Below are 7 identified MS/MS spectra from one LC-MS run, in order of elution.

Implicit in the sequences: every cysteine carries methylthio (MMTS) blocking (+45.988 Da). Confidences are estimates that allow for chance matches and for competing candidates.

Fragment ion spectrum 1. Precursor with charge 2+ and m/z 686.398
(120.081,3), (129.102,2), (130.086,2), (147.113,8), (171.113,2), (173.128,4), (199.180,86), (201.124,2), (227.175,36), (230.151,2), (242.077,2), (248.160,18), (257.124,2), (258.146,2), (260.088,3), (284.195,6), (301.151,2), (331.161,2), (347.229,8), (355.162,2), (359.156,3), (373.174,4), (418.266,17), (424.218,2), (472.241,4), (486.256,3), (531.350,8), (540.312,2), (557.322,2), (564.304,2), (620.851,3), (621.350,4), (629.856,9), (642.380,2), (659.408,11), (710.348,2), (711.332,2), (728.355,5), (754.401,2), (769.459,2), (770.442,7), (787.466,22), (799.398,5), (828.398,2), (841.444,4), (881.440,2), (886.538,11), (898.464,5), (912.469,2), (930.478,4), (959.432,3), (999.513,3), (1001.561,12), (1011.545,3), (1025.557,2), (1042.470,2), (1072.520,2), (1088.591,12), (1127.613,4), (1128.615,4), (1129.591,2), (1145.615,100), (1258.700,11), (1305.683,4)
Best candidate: ILGSDVQQIAVTK, probability 0.99
Interpreted peaks:
(120.081,3) none, (129.102,2) y1-H2O, (130.086,2) y1-NH3, (147.113,8) y1, (171.113,2) int(LG), (173.128,4) int(VT-CO), (199.180,86) a2, (201.124,2) int(VT), (227.175,36) b2, (230.151,2) y2-H2O, (242.077,2) int(GSD-H2O), (248.160,18) y2, (257.124,2) int(QQ), (258.146,2) int(LGS), (260.088,3) int(GSD), (284.195,6) b3, (301.151,2) none, (331.161,2) none, (347.229,8) y3, (355.162,2) none, (359.156,3) int(GSDV), (373.174,4) int(LGSD), (418.266,17) y4, (424.218,2) none, (472.241,4) none, (486.256,3) b5, (531.350,8) y5, (540.312,2) none, (557.322,2) none, (564.304,2) y11-H2O++, (620.851,3) y12-H2O++, (621.350,4) y12-H2O++ M+1, (629.856,9) y12++, (642.380,2) y6-NH3, (659.408,11) y6, (710.348,2) none, (711.332,2) none, (728.355,5) none, (754.401,2) none, (769.459,2) y7-H2O, (770.442,7) y7-NH3, (787.466,22) y7, (799.398,5) none, (828.398,2) none, (841.444,4) b8, (881.440,2) none, (886.538,11) y8, (898.464,5) none, (912.469,2) none, (930.478,4) none, (959.432,3) none, (999.513,3) none, (1001.561,12) y9, (1011.545,3) none, (1025.557,2) b10, (1042.470,2) none, (1072.520,2) none, (1088.591,12) y10, (1127.613,4) y11-H2O, (1128.615,4) y11-H2O M+1, (1129.591,2) none, (1145.615,100) y11, (1258.700,11) y12, (1305.683,4) none

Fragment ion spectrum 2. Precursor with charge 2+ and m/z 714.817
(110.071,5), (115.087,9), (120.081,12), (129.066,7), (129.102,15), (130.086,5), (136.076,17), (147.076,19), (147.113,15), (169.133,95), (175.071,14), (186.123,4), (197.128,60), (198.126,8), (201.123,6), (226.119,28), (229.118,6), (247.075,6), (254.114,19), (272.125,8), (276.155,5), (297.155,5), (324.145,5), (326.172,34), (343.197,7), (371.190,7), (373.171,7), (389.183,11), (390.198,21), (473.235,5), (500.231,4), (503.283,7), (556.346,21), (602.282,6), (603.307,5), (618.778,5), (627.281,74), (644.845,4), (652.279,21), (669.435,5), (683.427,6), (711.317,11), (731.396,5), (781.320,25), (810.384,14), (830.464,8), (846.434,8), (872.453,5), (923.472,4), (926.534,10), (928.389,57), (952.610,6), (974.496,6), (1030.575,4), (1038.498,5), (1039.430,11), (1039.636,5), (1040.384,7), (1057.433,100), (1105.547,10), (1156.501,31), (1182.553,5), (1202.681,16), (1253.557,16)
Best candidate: MDGSDIVTCVNTK, probability 0.90
Interpreted peaks:
(110.071,5) none, (115.087,9) none, (120.081,12) none, (129.066,7) none, (129.102,15) y1-H2O, (130.086,5) y1-NH3, (136.076,17) none, (147.076,19) none, (147.113,15) y1, (169.133,95) none, (175.071,14) none, (186.123,4) none, (197.128,60) none, (198.126,8) none, (201.123,6) none, (226.119,28) none, (229.118,6) none, (247.075,6) b2, (254.114,19) none, (272.125,8) none, (276.155,5) none, (297.155,5) none, (324.145,5) none, (326.172,34) none, (343.197,7) none, (371.190,7) none, (373.171,7) none, (389.183,11) none, (390.198,21) none, (473.235,5) none, (500.231,4) none, (503.283,7) none, (556.346,21) none, (602.282,6) none, (603.307,5) none, (618.778,5) none, (627.281,74) none, (644.845,4) none, (652.279,21) none, (669.435,5) none, (683.427,6) none, (711.317,11) y6, (731.396,5) none, (781.320,25) none, (810.384,14) y7, (830.464,8) none, (846.434,8) none, (872.453,5) none, (923.472,4) y8, (926.534,10) none, (928.389,57) none, (952.610,6) none, (974.496,6) none, (1030.575,4) none, (1038.498,5) y9, (1039.430,11) none, (1039.636,5) none, (1040.384,7) none, (1057.433,100) none, (1105.547,10) none, (1156.501,31) none, (1182.553,5) y11, (1202.681,16) none, (1253.557,16) none
Probable second peptide in the scan: SSPVEFECINEK (2+, m/z 714.31): 175.071 -> b2 | 272.125 -> b3 | 276.155 -> y2 | 371.190 -> b4 | 390.198 -> y3 | 503.283 -> y4 | 652.279 -> y5 | 781.320 -> y6 | 928.389 -> y7 | 1057.433 -> y8 | 1156.501 -> y9 | 1253.557 -> y10

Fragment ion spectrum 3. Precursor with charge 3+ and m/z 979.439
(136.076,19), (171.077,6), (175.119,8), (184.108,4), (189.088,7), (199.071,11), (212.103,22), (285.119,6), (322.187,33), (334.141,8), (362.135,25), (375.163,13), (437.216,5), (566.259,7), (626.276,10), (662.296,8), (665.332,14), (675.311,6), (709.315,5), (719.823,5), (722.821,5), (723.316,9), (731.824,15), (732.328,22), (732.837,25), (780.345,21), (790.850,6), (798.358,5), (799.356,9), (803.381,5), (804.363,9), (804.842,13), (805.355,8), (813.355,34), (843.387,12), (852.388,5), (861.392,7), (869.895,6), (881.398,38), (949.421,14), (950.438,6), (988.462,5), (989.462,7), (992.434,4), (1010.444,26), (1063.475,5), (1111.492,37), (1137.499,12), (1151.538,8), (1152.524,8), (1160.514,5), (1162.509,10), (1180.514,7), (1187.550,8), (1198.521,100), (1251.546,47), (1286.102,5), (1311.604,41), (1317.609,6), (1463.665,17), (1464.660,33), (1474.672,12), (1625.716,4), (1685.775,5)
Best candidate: STNPQDHPM[+15.9949]INPNYLSTETDVEDFR, probability 0.99
Interpreted peaks:
(136.076,19) immonium Y, (171.077,6) b2-H2O, (175.119,8) y1, (184.108,4) int(NP-CO), (189.088,7) b2, (199.071,11) none, (212.103,22) int(NP), (285.119,6) b3-H2O, (322.187,33) y2, (334.141,8) none, (362.135,25) none, (375.163,13) none, (437.216,5) y3, (566.259,7) y4, (626.276,10) b11++, (662.296,8) none, (665.332,14) y5, (675.311,6) none, (709.315,5) none, (719.823,5) none, (722.821,5) b13-H2O++, (723.316,9) b13-NH3++, (731.824,15) b13++, (732.328,22) b13++ M+1, (732.837,25) none, (780.345,21) y6, (790.850,6) none, (798.358,5) none, (799.356,9) none, (803.381,5) none, (804.363,9) none, (804.842,13) b14-NH3++, (805.355,8) none, (813.355,34) b14++, (843.387,12) y14++, (852.388,5) none, (861.392,7) b15-NH3++, (869.895,6) b15++, (881.398,38) y7, (949.421,14) none, (950.438,6) none, (988.462,5) none, (989.462,7) none, (992.434,4) y8-H2O, (1010.444,26) y8, (1063.475,5) none, (1111.492,37) y9, (1137.499,12) b10, (1151.538,8) none, (1152.524,8) none, (1160.514,5) none, (1162.509,10) none, (1180.514,7) y10-H2O, (1187.550,8) b11-CH4SO, (1198.521,100) y10, (1251.546,47) b11, (1286.102,5) none, (1311.604,41) y11, (1317.609,6) y22++, (1463.665,17) none, (1464.660,33) none, (1474.672,12) y12, (1625.716,4) b14, (1685.775,5) y14

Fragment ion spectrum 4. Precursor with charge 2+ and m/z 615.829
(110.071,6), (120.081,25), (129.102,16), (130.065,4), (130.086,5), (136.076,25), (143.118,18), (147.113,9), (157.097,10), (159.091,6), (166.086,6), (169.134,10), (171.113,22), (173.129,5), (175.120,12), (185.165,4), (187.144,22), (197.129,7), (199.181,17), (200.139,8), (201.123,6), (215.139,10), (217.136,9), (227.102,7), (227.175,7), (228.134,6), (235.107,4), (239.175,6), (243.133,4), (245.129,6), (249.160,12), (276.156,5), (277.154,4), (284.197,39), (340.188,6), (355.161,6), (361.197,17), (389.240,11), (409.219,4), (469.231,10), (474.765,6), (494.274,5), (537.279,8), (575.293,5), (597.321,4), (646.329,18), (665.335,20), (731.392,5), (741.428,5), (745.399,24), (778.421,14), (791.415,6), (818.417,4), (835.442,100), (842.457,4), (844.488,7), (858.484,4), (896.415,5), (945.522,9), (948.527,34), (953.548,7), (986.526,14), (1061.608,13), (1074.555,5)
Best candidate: GVESIVAVDWR, probability 0.99
Interpreted peaks:
(110.071,6) none, (120.081,25) none, (129.102,16) a2, (130.065,4) none, (130.086,5) none, (136.076,25) none, (143.118,18) none, (147.113,9) none, (157.097,10) b2, (159.091,6) immonium W, (166.086,6) none, (169.134,10) none, (171.113,22) none, (173.129,5) none, (175.120,12) y1, (185.165,4) none, (187.144,22) none, (197.129,7) none, (199.181,17) none, (200.139,8) none, (201.123,6) none, (215.139,10) none, (217.136,9) none, (227.102,7) none, (227.175,7) none, (228.134,6) none, (235.107,4) none, (239.175,6) none, (243.133,4) none, (245.129,6) none, (249.160,12) none, (276.156,5) none, (277.154,4) none, (284.197,39) none, (340.188,6) none, (355.161,6) b4-H2O, (361.197,17) y2, (389.240,11) none, (409.219,4) none, (469.231,10) none, (474.765,6) none, (494.274,5) none, (537.279,8) none, (575.293,5) y4, (597.321,4) none, (646.329,18) y5, (665.335,20) none, (731.392,5) none, (741.428,5) none, (745.399,24) y6, (778.421,14) none, (791.415,6) none, (818.417,4) none, (835.442,100) none, (842.457,4) none, (844.488,7) none, (858.484,4) y7, (896.415,5) none, (945.522,9) y8, (948.527,34) none, (953.548,7) none, (986.526,14) none, (1061.608,13) none, (1074.555,5) y9

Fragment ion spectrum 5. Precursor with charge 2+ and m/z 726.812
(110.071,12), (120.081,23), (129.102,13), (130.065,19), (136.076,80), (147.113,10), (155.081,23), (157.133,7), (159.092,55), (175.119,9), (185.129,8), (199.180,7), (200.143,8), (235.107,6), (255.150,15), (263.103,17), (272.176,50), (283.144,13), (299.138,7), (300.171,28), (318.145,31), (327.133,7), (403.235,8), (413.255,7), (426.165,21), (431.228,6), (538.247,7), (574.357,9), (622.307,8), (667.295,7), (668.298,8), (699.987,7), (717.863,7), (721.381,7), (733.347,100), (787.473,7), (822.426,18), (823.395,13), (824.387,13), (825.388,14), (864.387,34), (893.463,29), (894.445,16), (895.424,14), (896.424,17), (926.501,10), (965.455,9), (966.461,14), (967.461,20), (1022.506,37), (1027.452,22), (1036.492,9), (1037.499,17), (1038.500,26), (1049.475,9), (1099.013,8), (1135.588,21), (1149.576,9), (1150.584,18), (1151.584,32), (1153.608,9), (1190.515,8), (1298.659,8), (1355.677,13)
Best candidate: FDYYMPAIAGCR, probability 0.90
Interpreted peaks:
(110.071,12) none, (120.081,23) immonium F, (129.102,13) none, (130.065,19) none, (136.076,80) immonium Y, (147.113,10) none, (155.081,23) none, (157.133,7) none, (159.092,55) none, (175.119,9) y1, (185.129,8) none, (199.180,7) none, (200.143,8) none, (235.107,6) a2, (255.150,15) none, (263.103,17) b2, (272.176,50) none, (283.144,13) none, (299.138,7) none, (300.171,28) none, (318.145,31) none, (327.133,7) none, (403.235,8) none, (413.255,7) none, (426.165,21) b3, (431.228,6) none, (538.247,7) none, (574.357,9) none, (622.307,8) none, (667.295,7) none, (668.298,8) none, (699.987,7) none, (717.863,7) none, (721.381,7) none, (733.347,100) y7, (787.473,7) none, (822.426,18) none, (823.395,13) none, (824.387,13) none, (825.388,14) none, (864.387,34) y8, (893.463,29) none, (894.445,16) none, (895.424,14) none, (896.424,17) none, (926.501,10) none, (965.455,9) none, (966.461,14) none, (967.461,20) none, (1022.506,37) none, (1027.452,22) y9, (1036.492,9) none, (1037.499,17) none, (1038.500,26) none, (1049.475,9) none, (1099.013,8) none, (1135.588,21) none, (1149.576,9) none, (1150.584,18) none, (1151.584,32) none, (1153.608,9) none, (1190.515,8) y10, (1298.659,8) none, (1355.677,13) none

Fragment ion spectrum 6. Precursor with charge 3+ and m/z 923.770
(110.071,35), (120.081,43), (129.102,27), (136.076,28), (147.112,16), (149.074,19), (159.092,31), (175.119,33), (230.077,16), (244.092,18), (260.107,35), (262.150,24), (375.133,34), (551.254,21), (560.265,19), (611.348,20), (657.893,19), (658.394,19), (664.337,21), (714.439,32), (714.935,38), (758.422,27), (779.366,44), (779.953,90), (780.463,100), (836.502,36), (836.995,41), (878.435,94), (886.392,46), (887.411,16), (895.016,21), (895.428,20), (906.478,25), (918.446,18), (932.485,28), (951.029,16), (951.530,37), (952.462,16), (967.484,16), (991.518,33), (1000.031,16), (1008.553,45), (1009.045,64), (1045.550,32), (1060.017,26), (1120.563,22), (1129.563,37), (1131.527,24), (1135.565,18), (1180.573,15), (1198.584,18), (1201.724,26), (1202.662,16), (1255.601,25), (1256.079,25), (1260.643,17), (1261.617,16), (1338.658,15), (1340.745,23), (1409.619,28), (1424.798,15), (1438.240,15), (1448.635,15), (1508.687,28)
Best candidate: MQDFEGQVVQVVCGQDHSLFLTDK, probability 0.90
Interpreted peaks:
(110.071,35) immonium H, (120.081,43) immonium F, (129.102,27) y1-H2O, (136.076,28) none, (147.112,16) y1, (149.074,19) none, (159.092,31) none, (175.119,33) none, (230.077,16) none, (244.092,18) none, (260.107,35) b2, (262.150,24) none, (375.133,34) b3, (551.254,21) none, (560.265,19) none, (611.348,20) none, (657.893,19) none, (658.394,19) none, (664.337,21) none, (714.439,32) none, (714.935,38) none, (758.422,27) none, (779.366,44) none, (779.953,90) none, (780.463,100) none, (836.502,36) none, (836.995,41) none, (878.435,94) none, (886.392,46) none, (887.411,16) none, (895.016,21) none, (895.428,20) none, (906.478,25) none, (918.446,18) none, (932.485,28) none, (951.029,16) none, (951.530,37) none, (952.462,16) none, (967.484,16) y17++, (991.518,33) none, (1000.031,16) none, (1008.553,45) none, (1009.045,64) none, (1045.550,32) none, (1060.017,26) y19++, (1120.563,22) none, (1129.563,37) none, (1131.527,24) none, (1135.565,18) none, (1180.573,15) none, (1198.584,18) none, (1201.724,26) none, (1202.662,16) none, (1255.601,25) y22++, (1256.079,25) none, (1260.643,17) y11, (1261.617,16) none, (1338.658,15) none, (1340.745,23) none, (1409.619,28) y12, (1424.798,15) none, (1438.240,15) none, (1448.635,15) none, (1508.687,28) y13

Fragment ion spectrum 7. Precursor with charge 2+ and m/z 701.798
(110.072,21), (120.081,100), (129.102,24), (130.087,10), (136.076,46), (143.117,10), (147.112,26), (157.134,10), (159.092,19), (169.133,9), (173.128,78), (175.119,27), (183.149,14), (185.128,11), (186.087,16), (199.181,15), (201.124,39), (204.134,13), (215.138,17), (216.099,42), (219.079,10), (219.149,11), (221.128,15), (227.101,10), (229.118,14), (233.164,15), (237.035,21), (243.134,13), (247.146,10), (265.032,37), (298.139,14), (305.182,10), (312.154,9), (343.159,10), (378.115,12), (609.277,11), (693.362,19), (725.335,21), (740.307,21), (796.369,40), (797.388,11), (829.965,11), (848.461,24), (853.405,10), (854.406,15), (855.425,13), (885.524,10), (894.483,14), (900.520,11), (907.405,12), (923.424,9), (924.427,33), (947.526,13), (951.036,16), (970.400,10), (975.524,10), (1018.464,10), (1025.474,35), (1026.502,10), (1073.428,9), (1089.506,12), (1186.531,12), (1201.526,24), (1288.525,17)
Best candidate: DCLTQACSALTGK, probability 0.99
Interpreted peaks:
(110.072,21) none, (120.081,100) none, (129.102,24) y1-H2O, (130.087,10) y1-NH3, (136.076,46) none, (143.117,10) none, (147.112,26) y1, (157.134,10) none, (159.092,19) none, (169.133,9) none, (173.128,78) none, (175.119,27) none, (183.149,14) none, (185.128,11) none, (186.087,16) none, (199.181,15) none, (201.124,39) none, (204.134,13) y2, (215.138,17) none, (216.099,42) none, (219.079,10) none, (219.149,11) none, (221.128,15) none, (227.101,10) none, (229.118,14) none, (233.164,15) none, (237.035,21) a2, (243.134,13) none, (247.146,10) none, (265.032,37) b2, (298.139,14) none, (305.182,10) y3, (312.154,9) none, (343.159,10) none, (378.115,12) b3, (609.277,11) none, (693.362,19) none, (725.335,21) y7, (740.307,21) none, (796.369,40) y8, (797.388,11) none, (829.965,11) none, (848.461,24) none, (853.405,10) none, (854.406,15) none, (855.425,13) none, (885.524,10) none, (894.483,14) none, (900.520,11) none, (907.405,12) y9-NH3, (923.424,9) none, (924.427,33) y9, (947.526,13) none, (951.036,16) none, (970.400,10) none, (975.524,10) none, (1018.464,10) none, (1025.474,35) y10, (1026.502,10) none, (1073.428,9) none, (1089.506,12) none, (1186.531,12) none, (1201.526,24) none, (1288.525,17) none

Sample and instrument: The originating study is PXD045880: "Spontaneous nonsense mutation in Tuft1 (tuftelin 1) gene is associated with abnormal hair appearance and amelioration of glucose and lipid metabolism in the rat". In terms of species, the sample is from Rattus norvegicus. The sample: strain: BXH6 recombinant inbred; material: liver; genotype: Tuft1 nonsense mutant. Cleaved with trypsin. Which instrument and fragmentation? Orbitrap Exploris 480 and HCD.